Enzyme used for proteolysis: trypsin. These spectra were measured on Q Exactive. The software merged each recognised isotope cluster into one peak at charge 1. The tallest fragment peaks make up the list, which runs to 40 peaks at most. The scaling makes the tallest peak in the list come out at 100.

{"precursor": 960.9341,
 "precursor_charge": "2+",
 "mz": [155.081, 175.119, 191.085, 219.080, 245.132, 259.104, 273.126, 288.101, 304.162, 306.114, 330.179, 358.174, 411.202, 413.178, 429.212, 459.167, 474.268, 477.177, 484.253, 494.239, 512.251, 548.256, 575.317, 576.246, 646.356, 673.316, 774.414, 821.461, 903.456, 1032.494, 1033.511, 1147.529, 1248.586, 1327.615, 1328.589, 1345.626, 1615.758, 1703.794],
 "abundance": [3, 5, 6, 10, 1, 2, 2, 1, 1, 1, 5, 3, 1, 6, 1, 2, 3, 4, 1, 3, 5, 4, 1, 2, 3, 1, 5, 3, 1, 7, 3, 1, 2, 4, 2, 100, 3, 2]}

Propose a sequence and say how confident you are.
M(+15.99)ASGGGVPTDEEQATGLER
ID confidence: confident, 99%

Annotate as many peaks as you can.
- 1345.626: y12+
- 219.080: b2+
- 1032.494: y9+
- 191.085: a2+
- 413.178: b6-CH4SO+
- 774.414: y7+
- 512.251: b7-CH4SO+
- 175.119: y1+
- 477.177: b6+
- 1327.615: y12-H2O+
- 155.081: b2-CH4SO+
- 646.356: y6+
- 474.268: y4+
- 1615.758: y16+
- 358.174: internal QATG
- 1328.589: y12-NH3+
- 259.104: internal SGGG
- 459.167: b6-H2O+
- 576.246: b7+
- 673.316: y12++
- 575.317: y5+
- 288.101: b3-H2O+
- 304.162: y2+
- 306.114: b3+
- 903.456: y8+
- 1147.529: y10+

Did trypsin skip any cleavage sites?
None were missed.

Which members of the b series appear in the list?
b2, b3, b6 and b7.

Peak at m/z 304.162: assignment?
Identity of m/z 304.162: y2+ - the last 2 residues (ER), charge 1+.

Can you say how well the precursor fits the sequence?
Theoretical m/z 960.9338; mass error +0.3 ppm.